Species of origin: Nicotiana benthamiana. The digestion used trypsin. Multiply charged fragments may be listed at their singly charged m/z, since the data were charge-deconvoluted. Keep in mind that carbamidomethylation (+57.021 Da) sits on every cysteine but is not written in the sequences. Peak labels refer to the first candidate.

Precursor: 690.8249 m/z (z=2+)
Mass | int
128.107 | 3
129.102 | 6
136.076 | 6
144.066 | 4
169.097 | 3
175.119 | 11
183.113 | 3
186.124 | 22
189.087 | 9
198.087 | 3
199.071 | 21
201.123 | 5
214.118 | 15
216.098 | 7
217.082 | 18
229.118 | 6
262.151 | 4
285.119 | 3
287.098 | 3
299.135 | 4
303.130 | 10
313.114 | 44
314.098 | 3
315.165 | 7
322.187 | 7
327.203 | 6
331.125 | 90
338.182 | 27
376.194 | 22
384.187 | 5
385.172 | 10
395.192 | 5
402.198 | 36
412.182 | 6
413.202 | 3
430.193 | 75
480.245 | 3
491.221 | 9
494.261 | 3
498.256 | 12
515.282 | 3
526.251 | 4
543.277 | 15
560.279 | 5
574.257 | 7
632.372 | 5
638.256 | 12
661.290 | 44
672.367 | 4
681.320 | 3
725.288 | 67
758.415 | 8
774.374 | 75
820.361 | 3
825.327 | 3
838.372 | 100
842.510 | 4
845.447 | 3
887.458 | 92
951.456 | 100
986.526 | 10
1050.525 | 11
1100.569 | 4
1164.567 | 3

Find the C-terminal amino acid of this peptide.
R, that is, arginine.

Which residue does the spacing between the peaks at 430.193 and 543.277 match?
Spacing 113.084 -> leucine or isoleucine (L/I), residue mass 113.084.

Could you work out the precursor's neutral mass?
Evaluating 2 × (m/z − 1.00728) gives 1379.635 Da.

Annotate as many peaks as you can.
y1 = 175.119, int LS-H2O = 183.113, int NV-CO = 186.124, a2 = 189.087, int TN-H2O = 198.087, b2-H2O = 199.071, int LS = 201.123, int NV = 214.118, int TN = 216.098, b2 = 217.082, y2 = 262.151, a3 = 303.130, b3-H2O = 313.114, b3-NH3 = 314.098, int TNV = 315.165, int NVI = 327.203, b3 = 331.125, y3 = 376.194, a4 = 402.198, b4-H2O = 412.182, b4 = 430.193, y4 = 491.221, a5 = 515.282, b5-NH3 = 526.251, b5 = 543.277, y5-CH4SO = 574.257, y5 = 638.256, y6-CH4SO = 661.290, y6 = 725.288, y7-CH4SO = 774.374, y7-H2O = 820.361, y7 = 838.372, y8-CH4SO = 887.458, y8 = 951.456, y9-CH4SO = 986.526, y9 = 1050.525, y10-CH4SO = 1100.569, y10 = 1164.567

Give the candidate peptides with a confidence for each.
{"DTNVILSM[+15.9949]DNSR": "very strong, 99%"}

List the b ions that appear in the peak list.
b2, b3, b4 and b5.

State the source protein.
Keratin, type II cytoskeletal 2 epidermal (KRT2, P35908, Homo sapiens), residues 330 to 341.

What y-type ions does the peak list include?
y1, y2, y3, y4, y5, y6, y7, y8, y9 and y10.